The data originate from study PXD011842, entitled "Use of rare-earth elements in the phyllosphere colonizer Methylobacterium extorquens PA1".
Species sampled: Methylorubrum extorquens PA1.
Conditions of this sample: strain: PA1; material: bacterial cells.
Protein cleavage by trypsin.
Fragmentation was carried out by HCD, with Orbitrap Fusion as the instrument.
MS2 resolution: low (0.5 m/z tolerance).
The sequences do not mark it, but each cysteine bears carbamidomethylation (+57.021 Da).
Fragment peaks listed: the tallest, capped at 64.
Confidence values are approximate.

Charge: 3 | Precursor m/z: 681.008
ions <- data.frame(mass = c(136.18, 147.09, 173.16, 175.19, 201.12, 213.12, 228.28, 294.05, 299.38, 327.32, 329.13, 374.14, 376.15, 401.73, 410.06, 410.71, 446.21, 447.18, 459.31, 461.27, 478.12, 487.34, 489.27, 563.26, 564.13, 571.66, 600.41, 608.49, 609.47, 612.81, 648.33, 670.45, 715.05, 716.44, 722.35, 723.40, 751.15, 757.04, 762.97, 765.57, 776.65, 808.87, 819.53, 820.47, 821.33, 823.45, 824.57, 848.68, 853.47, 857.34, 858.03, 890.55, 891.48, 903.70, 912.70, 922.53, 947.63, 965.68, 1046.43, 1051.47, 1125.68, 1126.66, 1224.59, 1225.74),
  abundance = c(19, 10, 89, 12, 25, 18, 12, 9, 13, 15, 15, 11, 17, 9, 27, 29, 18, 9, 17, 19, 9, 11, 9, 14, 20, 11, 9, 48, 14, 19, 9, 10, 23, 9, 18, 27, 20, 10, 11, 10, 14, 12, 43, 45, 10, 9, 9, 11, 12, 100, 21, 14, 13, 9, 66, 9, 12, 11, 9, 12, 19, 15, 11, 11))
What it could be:
1. SIQPDYLVCLEDGRTFK, high
Modifications: only the fixed ones
Cleavages seen: 11 of 16
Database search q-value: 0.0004
Stretches of unproven order: S1-I2, Y6-L7, L10-E11, G13-T15
Peaks accounted for: 857.34 [y14(2+)] | 173.16 [a2] | 608.49 [y5] | 723.40 [y6] | 201.12 [b2] | 751.15 [y12(2+)] | 612.81 [y10(2+)] | 1125.68 [y9] | 136.18 [immonium Y] | 376.15 [y9(3+)] | 329.13 [b3] | 1126.66 [y9 iso1] | 609.47 [y5 iso1] | 563.26 [y9(2+)] | 808.87 [y13(2+)] | 965.68 [y8] | 1224.59 [y10] | 147.09 [y1] | 294.05 [y2]